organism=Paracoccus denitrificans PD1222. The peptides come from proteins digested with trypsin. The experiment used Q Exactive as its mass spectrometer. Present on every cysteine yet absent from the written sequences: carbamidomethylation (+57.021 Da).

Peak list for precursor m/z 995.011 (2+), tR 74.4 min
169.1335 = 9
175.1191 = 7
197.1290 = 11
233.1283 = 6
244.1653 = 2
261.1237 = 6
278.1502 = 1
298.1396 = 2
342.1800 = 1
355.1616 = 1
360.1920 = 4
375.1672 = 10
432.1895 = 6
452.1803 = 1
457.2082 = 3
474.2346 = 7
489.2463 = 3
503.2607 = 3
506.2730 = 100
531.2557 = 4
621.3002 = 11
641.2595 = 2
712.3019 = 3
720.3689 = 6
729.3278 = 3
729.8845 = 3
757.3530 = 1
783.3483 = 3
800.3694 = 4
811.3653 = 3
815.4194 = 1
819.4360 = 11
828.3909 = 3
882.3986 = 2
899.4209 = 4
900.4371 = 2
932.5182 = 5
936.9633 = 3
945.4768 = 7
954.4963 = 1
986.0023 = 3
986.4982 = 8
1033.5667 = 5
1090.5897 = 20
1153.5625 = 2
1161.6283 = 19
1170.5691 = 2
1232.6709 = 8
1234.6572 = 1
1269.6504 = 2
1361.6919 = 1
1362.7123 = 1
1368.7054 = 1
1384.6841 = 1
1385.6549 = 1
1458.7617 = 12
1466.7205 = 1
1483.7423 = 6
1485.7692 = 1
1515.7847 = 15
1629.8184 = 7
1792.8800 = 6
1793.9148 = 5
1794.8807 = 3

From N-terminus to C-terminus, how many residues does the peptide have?
19 amino acid residues.

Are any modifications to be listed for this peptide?
The answer is no.

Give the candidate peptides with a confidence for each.
VPYNGPEAAGTIVVDPYAR (almost certain, 99%)

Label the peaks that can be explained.
y4	506.2730
y10	1090.5897
y11	1161.6283
y15	1515.7847
y14	1458.7617
y7	819.4360
b2	197.1290
y5	621.3002
int. PYN	375.1672
a2	169.1335
y12	1232.6709
prec-NH3^2	986.4982
b4	474.2346
y18^2	945.4768
y1	175.1191
y16	1629.8184
y17	1792.8800
int. PYNG	432.1895
y6	720.3689
int. PY	261.1237
b15	1483.7423
int. PY-CO	233.1283
y8	932.5182
y9	1033.5667
b5	531.2557
b3	360.1920
b9	899.4209
prec-H2O^2	986.0023
b8	828.3909
y14^2	729.8845
y4-NH3	489.2463
a5	503.2607
y18-NH3^2	936.9633
b8-NH3	811.3653
b4-NH3	457.2082
b9-NH3	882.3986
b13	1269.6504
int. PEA	298.1396
b12-NH3	1153.5625
b12	1170.5691
b15-NH3	1466.7205
b7	757.3530
b3-H2O	342.1800
y16^2	815.4194
b14	1368.7054
int. GPEA	355.1616

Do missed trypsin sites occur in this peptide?
Missed sites: 0.